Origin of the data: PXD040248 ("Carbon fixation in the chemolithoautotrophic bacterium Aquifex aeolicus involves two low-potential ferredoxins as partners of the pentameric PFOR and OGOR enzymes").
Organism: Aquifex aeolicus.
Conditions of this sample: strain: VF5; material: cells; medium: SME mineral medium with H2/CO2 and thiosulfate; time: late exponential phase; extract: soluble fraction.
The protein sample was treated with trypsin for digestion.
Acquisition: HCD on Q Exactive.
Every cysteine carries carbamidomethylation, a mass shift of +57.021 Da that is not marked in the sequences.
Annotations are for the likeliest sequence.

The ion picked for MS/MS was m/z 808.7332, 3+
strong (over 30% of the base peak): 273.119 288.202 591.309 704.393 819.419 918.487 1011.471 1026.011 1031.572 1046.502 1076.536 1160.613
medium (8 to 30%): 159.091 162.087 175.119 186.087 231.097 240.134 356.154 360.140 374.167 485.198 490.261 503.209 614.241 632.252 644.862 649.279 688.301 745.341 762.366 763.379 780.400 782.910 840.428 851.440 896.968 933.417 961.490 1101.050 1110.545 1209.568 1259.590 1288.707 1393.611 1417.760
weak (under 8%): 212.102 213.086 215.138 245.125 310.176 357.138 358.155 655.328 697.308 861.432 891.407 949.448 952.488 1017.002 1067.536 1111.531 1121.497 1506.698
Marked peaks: y7 (819.419), y8 (918.487), y2 (288.202), y5 (591.309), y18++ (1076.536), y6 (704.393), y10 (1160.613), y9 (1031.572), y17++ (1026.011), b3 (273.119), b18++ (1011.471), y16++ (961.490), y14++ (840.428), b12 (1393.611), y15++ (896.968), b4 (374.167), y4 (490.261), y11 (1288.707), b4-H2O (356.154), internal TEE (360.140), b5-H2O (485.198), y13++ (782.910), b6 (632.252), b12-H2O++ (688.301), y1 (175.119), b6-H2O (614.241), y11++ (644.862), b7 (745.341), internal GQ (186.087), y12 (1417.760), internal TE (231.097), b5 (503.209), b12++ (697.308), internal TE-H2O (213.086), y16-H2O++ (952.488), y17-H2O++ (1017.002), b13 (1506.698), internal IT (215.138), a3 (245.125), b4-NH3 (357.138), y18-H2O++ (1067.536)
Rank 1: SGQTEEIDFEKEIVDITSDLR 99%
Chemical formula: C103H166N26O41 | Monoisotopic mass: 2423.1704 Da | Intensity explained: 77% | Backbone bonds with an ion: 18 of 20 | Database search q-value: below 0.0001 | Source protein: Uncharacterized protein aq_545 (aq_545, O66822) | Position in protein: 70-90 | Neutral mass: 2423.178 Da | Stretches of unproven order: S1-Q3